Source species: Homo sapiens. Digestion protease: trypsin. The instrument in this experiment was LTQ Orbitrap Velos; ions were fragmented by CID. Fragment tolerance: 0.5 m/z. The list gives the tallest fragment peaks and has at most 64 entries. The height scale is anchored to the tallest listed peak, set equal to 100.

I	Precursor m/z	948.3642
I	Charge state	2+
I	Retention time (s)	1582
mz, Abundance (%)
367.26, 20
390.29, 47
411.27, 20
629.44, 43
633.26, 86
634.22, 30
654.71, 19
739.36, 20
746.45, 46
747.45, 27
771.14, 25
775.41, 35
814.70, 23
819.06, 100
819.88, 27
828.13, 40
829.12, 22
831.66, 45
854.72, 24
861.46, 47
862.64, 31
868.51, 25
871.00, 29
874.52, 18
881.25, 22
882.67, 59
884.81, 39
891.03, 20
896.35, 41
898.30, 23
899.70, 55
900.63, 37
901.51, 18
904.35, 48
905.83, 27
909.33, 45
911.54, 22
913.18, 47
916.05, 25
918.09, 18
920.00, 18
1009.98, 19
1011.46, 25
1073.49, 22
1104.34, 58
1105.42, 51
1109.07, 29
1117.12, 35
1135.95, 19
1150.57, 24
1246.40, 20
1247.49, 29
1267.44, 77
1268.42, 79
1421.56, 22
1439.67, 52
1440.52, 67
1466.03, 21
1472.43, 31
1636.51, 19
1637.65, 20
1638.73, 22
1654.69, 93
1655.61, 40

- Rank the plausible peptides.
  IQNTGDYY(ph)DLY(ph)GGEK (98%)

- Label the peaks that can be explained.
  390.29 = y4, 629.44 = b6, 633.26 = y5, 634.22 = y5 isotope, 746.45 = y6, 747.45 = y6 isotope, 771.14 = y12 2+, 775.41 = b7-NH3, 828.13 = y13 2+, 861.46 = y7, 862.64 = y7 isotope, 1104.34 = y8, 1105.42 = y8 isotope, 1150.57 = b9, 1267.44 = y9, 1421.56 = y11-H2O, 1439.67 = y11, 1654.69 = y13, 1655.61 = y13 isotope

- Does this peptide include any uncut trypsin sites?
  None.

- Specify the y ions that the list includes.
  y4, y5, y6, y7, y8, y9, y11, y12 and y13.

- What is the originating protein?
  Tyrosine-protein phosphatase non-receptor type 11 (PTPN11, Q06124), residues 56 to 70.